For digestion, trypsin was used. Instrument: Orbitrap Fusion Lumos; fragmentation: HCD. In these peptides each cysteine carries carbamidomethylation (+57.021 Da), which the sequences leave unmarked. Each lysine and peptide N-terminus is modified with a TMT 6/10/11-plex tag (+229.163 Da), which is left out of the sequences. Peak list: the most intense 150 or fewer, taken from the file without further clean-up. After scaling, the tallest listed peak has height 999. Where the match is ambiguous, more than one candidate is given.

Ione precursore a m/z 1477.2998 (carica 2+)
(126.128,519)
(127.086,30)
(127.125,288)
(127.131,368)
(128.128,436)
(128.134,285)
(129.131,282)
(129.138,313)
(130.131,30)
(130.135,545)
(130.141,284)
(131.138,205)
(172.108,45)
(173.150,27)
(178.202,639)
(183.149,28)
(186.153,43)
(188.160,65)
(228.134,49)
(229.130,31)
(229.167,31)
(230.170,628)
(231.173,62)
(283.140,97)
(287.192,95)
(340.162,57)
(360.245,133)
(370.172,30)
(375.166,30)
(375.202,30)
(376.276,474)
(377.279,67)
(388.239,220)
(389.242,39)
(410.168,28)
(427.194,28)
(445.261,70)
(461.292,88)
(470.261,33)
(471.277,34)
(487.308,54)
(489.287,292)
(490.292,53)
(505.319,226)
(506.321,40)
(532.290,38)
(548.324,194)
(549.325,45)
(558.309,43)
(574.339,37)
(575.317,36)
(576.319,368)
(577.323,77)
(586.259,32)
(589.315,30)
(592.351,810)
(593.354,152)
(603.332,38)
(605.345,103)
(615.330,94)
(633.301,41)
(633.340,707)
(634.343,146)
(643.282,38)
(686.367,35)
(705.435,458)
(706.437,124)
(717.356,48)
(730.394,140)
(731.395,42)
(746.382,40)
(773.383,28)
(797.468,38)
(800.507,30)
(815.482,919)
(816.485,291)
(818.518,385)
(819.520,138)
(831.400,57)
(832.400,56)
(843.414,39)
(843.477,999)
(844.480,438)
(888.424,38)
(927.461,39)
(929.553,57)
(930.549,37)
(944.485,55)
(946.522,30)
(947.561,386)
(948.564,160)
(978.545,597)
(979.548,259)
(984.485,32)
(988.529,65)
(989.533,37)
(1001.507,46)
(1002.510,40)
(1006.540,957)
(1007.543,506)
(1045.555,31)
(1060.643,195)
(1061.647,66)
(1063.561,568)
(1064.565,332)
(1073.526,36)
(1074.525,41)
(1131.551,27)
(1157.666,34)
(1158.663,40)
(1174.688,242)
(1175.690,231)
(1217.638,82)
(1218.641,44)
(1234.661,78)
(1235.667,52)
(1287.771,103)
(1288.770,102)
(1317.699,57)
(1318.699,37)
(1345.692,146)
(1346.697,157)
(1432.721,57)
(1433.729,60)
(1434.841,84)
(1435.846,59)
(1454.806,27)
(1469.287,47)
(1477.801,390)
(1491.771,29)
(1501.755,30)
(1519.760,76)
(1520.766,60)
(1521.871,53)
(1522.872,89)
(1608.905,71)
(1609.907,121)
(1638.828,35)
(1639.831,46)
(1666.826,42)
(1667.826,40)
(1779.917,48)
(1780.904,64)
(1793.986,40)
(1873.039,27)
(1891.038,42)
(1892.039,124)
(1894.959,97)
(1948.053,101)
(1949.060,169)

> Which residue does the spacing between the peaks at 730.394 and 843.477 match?
The gap is 113.083, which matches leucine or isoleucine (L/I), residue mass 113.084.

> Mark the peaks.
y1 +K at 376.276; y2 +E at 505.319; y3 +S at 592.351; y4 +I at 705.435; y5 +L at 818.518; y6 +E at 947.561; y7 +I at 1060.643; y8 +N at 1174.688; y9 +L at 1287.771; y10 +F at 1434.841; y11 +S at 1521.871; y12 +S at 1608.905; y14 +GQ at 1793.986; y15 +P at 1891.038; y16 +G at 1948.053; b1 +G at 287.192; b2 +T at 388.239; b3 +T at 489.287; b4 +S at 576.319; b5 +G at 633.340; b6 +P at 730.394; b7 +L at 843.477; b8 +Y at 1006.540; b9 +G at 1063.561; b11 +PG at 1217.638; b12 +Q at 1345.692; b13 +S at 1432.721; b14 +S at 1519.760; b15 +F at 1666.826; b16 +L at 1779.917; y2-18 at 487.308; y3-18 at 574.339; y5-18 at 800.507; y6-18 at 929.553; y8-17 at 1157.666; y15-18 at 1873.039; b3-18 at 471.277; b4-18 at 558.309; b5-18 at 615.330; b8-18 at 988.529; b9-18 at 1045.555; b14-18 at 1501.755; a2 at 360.245; a3 at 461.292; a4 at 548.324; a5 at 605.345; a7 at 815.482; a8 at 978.545; a12 at 1317.699; a14 at 1491.771; a15 at 1638.828; int LN at 228.134; int PGQ at 283.140; int GPGQ at 340.162; int PGQS at 370.172; int YGPG at 375.166; int FLN at 375.202; int LNIE at 470.261; intact tag at 230.170; tag reporter at 126.128; tag reporter at 127.125; tag reporter at 127.131; tag reporter at 128.128; tag reporter at 128.134; tag reporter at 129.131; tag reporter at 129.138; tag reporter at 130.131; tag reporter at 130.135; tag reporter at 130.141; tag reporter at 131.138; intact tag isotope at 231.173; y1 isotope at 377.279; b2 isotope at 389.242; b3 isotope at 490.292; y2 isotope at 506.321; a4 isotope at 549.325; b4 isotope at 577.323; y3 isotope at 593.354; b5 isotope at 634.343; y4 isotope at 706.437; b6 isotope at 731.395; a7 isotope at 816.485; y5 isotope at 819.520; b7 isotope at 844.480; y6-18 isotope at 930.549; y6 isotope at 948.564; a8 isotope at 979.548; b8-18 isotope at 989.533; b8 isotope at 1007.543; y7 isotope at 1061.647; b9 isotope at 1064.565; y8-17 isotope at 1158.663; y8 isotope at 1175.690; b11 isotope at 1218.641; y9 isotope at 1288.770; a12 isotope at 1318.699; b12 isotope at 1346.697; b13 isotope at 1433.729; y10 isotope at 1435.846; b14 isotope at 1520.766; y11 isotope at 1522.872; y12 isotope at 1609.907; a15 isotope at 1639.831; b15 isotope at 1667.826; y16 isotope at 1949.060

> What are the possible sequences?
GTTSGPLYGPGQSSFLNIELISEK (confidence 99%)

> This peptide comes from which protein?
Dihydropyrimidine dehydrogenase [NADP(+)] (Dpyd, Q8CHR6), residues 593 to 616.

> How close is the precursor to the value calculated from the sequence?
Calculation gives m/z 1477.2998, hence an error of 0.0 ppm.

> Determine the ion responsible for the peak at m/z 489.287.
The ion observed at m/z 489.287 is b3. It represents the first 3 residues (GTT), charge 1+.